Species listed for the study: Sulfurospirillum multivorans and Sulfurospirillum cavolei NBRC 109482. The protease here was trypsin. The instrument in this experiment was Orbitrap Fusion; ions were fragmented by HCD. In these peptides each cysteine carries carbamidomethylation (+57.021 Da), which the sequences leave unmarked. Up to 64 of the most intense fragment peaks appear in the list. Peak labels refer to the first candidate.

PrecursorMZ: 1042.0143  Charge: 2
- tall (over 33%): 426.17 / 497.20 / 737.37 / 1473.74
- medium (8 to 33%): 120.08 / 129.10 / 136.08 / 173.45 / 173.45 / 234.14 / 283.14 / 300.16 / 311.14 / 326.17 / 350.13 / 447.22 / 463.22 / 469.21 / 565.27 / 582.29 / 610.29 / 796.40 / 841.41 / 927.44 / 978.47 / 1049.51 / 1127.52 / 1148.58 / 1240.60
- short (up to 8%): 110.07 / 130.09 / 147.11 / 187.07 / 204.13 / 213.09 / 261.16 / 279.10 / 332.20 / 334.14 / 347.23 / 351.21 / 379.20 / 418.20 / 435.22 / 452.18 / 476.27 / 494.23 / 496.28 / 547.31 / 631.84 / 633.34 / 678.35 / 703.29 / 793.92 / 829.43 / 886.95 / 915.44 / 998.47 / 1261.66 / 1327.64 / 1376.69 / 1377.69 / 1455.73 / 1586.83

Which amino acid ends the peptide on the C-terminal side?
K, that is, lysine.

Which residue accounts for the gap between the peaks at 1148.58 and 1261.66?
Gap of 113.08 observed, consistent with residue mass 113.08 for leucine or isoleucine (L/I).

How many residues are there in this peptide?
Peptide length = 18 residues.

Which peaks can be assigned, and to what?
[(147.11, "y_1 +K"), (234.14, "y_2 +S"), (347.23, "y_3 +I"), (476.27, "y_4 +E"), (547.31, "y_5 +A"), (678.35, "y_6 +M"), (841.41, "y_7 +Y"), (978.47, "y_8 +H"), (1049.51, "y_9 +A"), (1148.58, "y_10 +V"), (1261.66, "y_11 +I"), (1376.69, "y_12 +D"), (1473.74, "y_13 +P"), (737.37, "y_13(2+)"), (1586.83, "y_14 +L"), (793.92, "y_14(2+)"), (829.43, "y_15(2+) +A"), (886.95, "y_16(2+) +D"), (311.14, "b_2 +FY"), (426.17, "b_3 +D"), (497.20, "b_4 +A"), (610.29, "b_5 +L"), (129.10, "y_1-18"), (130.09, "y_1-17"), (1455.73, "y_13-18"), (283.14, "a_2"), (469.21, "a_4"), (582.29, "a_5"), (187.07, "int. DA"), (213.09, "int. PD"), (279.10, "int. YD"), (300.16, "int. DAL"), (326.17, "int. LPD"), (350.13, "int. YDA"), (463.22, "int. YDAL"), (496.28, "int. PDIVA"), (633.34, "int. PDIVAH"), (110.07, "imm H"), (120.08, "imm F"), (136.08, "imm Y"), (1377.69, "y_12+i")]

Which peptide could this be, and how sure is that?
FYDALPDIVAHYMAEISK
P(correct): 99%

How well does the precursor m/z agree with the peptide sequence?
The calculated value is m/z 1042.0139, and the resulting error is +0.4 ppm.

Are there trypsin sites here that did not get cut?
No missed cleavages.

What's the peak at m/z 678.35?
The signal at m/z 678.35 corresponds to y_6, namely the last 6 residues (MAEISK), charge 1+.

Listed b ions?
b2, b3, b4 and b5.